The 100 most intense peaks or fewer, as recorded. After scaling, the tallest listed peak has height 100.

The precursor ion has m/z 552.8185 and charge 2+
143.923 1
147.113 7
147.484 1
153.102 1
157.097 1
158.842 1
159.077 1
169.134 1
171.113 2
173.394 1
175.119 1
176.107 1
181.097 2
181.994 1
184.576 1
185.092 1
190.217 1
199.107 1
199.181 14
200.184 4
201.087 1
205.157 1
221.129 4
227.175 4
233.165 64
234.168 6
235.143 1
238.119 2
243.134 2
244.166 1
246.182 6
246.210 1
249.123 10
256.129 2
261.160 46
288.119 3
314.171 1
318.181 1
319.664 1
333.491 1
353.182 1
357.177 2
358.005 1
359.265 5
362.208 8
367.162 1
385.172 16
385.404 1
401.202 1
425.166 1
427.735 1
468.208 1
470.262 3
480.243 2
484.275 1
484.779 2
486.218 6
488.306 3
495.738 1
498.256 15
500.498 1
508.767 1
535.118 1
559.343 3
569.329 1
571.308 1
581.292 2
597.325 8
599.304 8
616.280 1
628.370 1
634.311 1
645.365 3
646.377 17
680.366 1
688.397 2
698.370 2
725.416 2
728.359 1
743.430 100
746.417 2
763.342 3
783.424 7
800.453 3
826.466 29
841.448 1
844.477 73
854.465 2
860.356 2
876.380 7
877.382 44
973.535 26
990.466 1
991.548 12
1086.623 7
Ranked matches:
#1 IFTPSAEIVK, probability 99%
Modified residues: none | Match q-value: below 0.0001 | Precursor neutral mass: 1103.622 Da
Matched peaks: 147.113 [y1] | 157.097 [PS-CO internal] | 159.077 [SA internal] | 171.113 [TP-CO internal] | 181.097 [TP-H2O internal] | 185.092 [PS internal] | 199.107 [TP internal] | 201.087 [AE internal] | 221.129 [FT-CO internal] | 233.165 [a2] | 234.168 [a2 13C] | 238.119 [PSA-H2O internal] | 243.134 [EI internal] | 246.182 [y2] | 249.123 [FT internal] | 256.129 [PSA internal] | 261.160 [b2] | 288.119 [SAE internal] | 314.171 [AEI internal] | 357.177 [TPSA internal] | 359.265 [y3] | 362.208 [b3] | 385.172 [PSAE internal] | 401.202 [SAEI internal] | 488.306 [y4] | 498.256 [PSAEI internal] | 559.343 [y5] | 597.325 [PSAEIV internal] | 628.370 [y6-H2O] | 646.377 [y6] | 725.416 [y7-H2O] | 728.359 [b7-H2O] | 743.430 [y7] | 826.466 [y8-H2O] | 841.448 [b8-H2O] | 844.477 [y8] | 973.535 [y9-H2O] | 991.548 [y9]

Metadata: organism=Mus musculus. The sample: material: RNA pull-down eluate from differentiated neuronal cell lysate; extract: desthiobiotinylated RNA affinity purification. The protease here was trypsin. The instrument used was Q Exactive HF. Multiply charged fragments may be listed at their singly charged m/z, since the data were charge-deconvoluted.